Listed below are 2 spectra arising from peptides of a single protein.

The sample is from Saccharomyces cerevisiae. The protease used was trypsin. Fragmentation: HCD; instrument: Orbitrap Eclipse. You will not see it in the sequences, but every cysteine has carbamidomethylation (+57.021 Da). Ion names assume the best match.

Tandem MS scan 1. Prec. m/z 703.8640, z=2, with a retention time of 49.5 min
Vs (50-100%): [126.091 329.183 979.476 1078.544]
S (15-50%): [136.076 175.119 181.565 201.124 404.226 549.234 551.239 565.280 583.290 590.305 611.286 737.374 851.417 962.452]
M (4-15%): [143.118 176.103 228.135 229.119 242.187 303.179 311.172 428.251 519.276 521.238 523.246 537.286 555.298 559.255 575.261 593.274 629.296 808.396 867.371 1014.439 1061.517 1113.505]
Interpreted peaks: 329.183 (b3+), 979.476 (y7+), 1078.544 (y8+), 126.091 (imm. K(ac)-NH3), 851.417 (y6+), 590.305 (y4+), 404.226 (y3+), 737.374 (y5+), 175.119 (y1+), 962.452 (y7-NH3+), 428.251 (b4+), 228.135 (GK[Acetyl] internal), 143.118 (imm. K(ac)), 303.179 (y2+), 1061.517 (y8-NH3+), 311.172 (b3-H2O+)
Leading candidate: TGK[Acetyl]VQNFWTQR (highly likely)

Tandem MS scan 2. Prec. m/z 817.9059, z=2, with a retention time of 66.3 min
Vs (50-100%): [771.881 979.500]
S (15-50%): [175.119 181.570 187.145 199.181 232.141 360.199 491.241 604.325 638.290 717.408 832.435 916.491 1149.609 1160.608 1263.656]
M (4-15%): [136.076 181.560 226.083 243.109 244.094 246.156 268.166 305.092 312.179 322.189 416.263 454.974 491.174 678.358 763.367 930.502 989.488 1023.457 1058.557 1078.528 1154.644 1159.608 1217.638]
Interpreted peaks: 979.500 (y8+), 491.241 (y4+), 832.435 (y7+), 717.408 (y6+), 1263.656 (y10+), 1149.609 (y9+), 175.119 (y1+), 604.325 (y5+), 638.290 (b5-H2O+), 232.141 (y2+), 360.199 (y3+), 226.083 (b2-H2O+), 243.109 (NQ internal), 244.094 (b2+)
Leading candidate: ENQNK[Acetyl]FDLIMQGR (almost certain)

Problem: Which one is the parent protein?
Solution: tRNA (34-2'-O)-methyltransferase regulator RTT10 (RTT10, Q08924).

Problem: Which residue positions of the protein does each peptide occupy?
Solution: TGKVQNFWTQR (698-708), ENQNKFDLIMQGR (798-810).

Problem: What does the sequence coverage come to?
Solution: The peptides cover 24 of the 1013 residues, i.e. 2%.